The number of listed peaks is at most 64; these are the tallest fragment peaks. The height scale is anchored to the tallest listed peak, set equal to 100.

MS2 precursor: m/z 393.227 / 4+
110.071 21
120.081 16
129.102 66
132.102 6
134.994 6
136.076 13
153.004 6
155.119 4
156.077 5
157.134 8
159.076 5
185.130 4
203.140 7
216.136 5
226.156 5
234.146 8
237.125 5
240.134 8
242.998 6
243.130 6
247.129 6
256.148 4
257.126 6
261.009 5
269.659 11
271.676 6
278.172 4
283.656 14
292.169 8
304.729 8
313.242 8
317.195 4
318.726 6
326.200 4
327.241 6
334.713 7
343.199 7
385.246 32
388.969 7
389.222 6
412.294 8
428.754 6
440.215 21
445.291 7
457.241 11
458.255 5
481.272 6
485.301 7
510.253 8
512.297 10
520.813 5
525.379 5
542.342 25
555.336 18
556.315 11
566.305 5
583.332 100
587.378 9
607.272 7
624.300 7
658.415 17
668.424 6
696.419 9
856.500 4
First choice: KTYHALSNLPKARA 99%
Modified residues: none | Formula: C70H116N22O19 | Theoretical neutral mass: 1568.8787 Da | Matched intensity: 20% | Bond coverage: 7 of 13 | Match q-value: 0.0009 | Taxon: Homo sapiens | Measured neutral mass: 1568.879 Da
Peak identities:
- 317.195: y3
- 445.291: y4
- 542.342: y5
- 271.676: y5++
- 856.500: y8
- 428.754: y8++
- 485.301: y9++
- 520.813: y10++
- 481.272: y13+++
- 512.297: y10-NH3++
- 257.126: b4-NH3++
- 388.969: parent-NH3++++
- 110.071: imm(H)
- 136.076: imm(Y)
- 389.222: parent-NH3++++ isotope

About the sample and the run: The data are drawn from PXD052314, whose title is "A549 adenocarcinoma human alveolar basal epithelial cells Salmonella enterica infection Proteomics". The study's record names Escherichia coli and Homo sapiens. Sample conditions: strain: A549; material: cells. The experiment did not involve protease digestion of the sample. Fragmentation was carried out by HCD, with Orbitrap Exploris 480 as the instrument.